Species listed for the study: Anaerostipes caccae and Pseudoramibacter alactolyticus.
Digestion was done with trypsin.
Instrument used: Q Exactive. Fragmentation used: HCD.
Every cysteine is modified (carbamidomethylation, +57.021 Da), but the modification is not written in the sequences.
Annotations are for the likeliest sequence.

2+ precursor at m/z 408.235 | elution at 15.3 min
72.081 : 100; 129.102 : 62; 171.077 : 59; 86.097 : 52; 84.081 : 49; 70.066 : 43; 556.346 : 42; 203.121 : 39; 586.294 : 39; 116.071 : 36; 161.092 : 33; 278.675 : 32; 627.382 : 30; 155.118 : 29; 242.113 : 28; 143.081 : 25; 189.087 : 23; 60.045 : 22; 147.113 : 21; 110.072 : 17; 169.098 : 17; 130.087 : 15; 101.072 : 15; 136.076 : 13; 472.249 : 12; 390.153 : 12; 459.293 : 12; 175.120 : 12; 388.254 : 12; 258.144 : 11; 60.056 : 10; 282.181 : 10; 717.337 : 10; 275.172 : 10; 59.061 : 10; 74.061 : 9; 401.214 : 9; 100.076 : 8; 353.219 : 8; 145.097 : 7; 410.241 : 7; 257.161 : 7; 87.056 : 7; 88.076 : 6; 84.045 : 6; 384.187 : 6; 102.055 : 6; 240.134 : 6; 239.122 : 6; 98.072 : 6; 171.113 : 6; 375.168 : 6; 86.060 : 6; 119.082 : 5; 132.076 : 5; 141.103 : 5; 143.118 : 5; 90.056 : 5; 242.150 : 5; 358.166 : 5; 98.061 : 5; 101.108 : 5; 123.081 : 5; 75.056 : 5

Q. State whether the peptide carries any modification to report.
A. None to report.

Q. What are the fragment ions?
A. 147.11 y1 +K | 275.17 y2 +Q | 388.25 y3 +L | 459.29 y4 +A | 556.35 y5 +P | 278.68 y5++ | 627.38 y6 +A | 189.09 b2 +ST | 129.10 y1-H2O | 130.09 y1-NH3 | 257.16 y2-H2O | 258.14 y2-NH3 | 171.08 b2-H2O | 242.11 b3-H2O | 60.05 a1 | 161.09 a2 | 240.13 APA internal | 282.18 PAL internal | 353.22 APAL internal | 410.24 PALQ internal | 70.07 Imm-P | 74.06 Imm-T | 84.05 Imm-Q-NH3 | 84.08 Imm-K-NH3 | 86.10 Imm-L/I | 101.07 Imm-Q | 101.11 Imm-K

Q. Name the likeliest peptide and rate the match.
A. STAPALQK
How sure: 0.99
Apparently also in the isolation window: VMNAPER [z=2] - 175.12 y1 | 401.21 y3 | 472.25 y4 | 586.29 y5 | 717.34 y6